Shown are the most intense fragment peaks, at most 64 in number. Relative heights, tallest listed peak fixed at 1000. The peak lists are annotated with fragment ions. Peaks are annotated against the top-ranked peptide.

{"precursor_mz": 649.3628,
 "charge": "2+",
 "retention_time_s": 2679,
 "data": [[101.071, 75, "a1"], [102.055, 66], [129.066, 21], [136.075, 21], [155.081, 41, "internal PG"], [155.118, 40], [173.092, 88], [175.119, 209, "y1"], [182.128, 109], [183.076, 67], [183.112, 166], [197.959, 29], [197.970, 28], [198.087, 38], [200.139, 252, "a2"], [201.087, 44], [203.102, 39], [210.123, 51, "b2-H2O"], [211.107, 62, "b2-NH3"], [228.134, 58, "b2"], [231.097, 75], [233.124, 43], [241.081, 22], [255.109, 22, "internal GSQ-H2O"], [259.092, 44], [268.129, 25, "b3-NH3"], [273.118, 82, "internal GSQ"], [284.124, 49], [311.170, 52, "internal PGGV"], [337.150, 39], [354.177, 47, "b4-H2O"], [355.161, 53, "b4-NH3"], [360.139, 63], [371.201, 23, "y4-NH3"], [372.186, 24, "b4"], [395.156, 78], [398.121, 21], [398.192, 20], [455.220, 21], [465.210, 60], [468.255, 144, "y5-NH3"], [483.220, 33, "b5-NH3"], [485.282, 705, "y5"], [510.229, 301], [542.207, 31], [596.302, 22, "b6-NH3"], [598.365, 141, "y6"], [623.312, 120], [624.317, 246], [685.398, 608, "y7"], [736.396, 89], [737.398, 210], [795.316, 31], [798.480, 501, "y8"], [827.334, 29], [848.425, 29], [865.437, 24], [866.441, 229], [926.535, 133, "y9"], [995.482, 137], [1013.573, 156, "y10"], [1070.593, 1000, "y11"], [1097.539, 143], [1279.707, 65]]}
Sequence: QVGSQLSIPGGVR
Chance of being right: 99%
Next best: none close
Mods: none
Elemental formula: C55H96N18O18
Monoisotopic mass: 1296.7150 Da
Cleavages seen: 8 of 12
Organism: Schistosoma mansoni
Observed mass: 1296.711 Da
Order taken from the database: Q1-V2, P9-V12
Likely interfering peptide: EATEELIGYDR, charge 2, m/z 648.31; its peaks: b2 201.087, y4 510.229, y5 623.312, y6 736.396, y7 865.437

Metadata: Sample origin: Schistosoma mansoni. Sample conditions: material: esophageal fragment of adult worm; time: adult, 45 days after mouse infection. The protease here was trypsin. Note that the instrument was Q Exactive HF.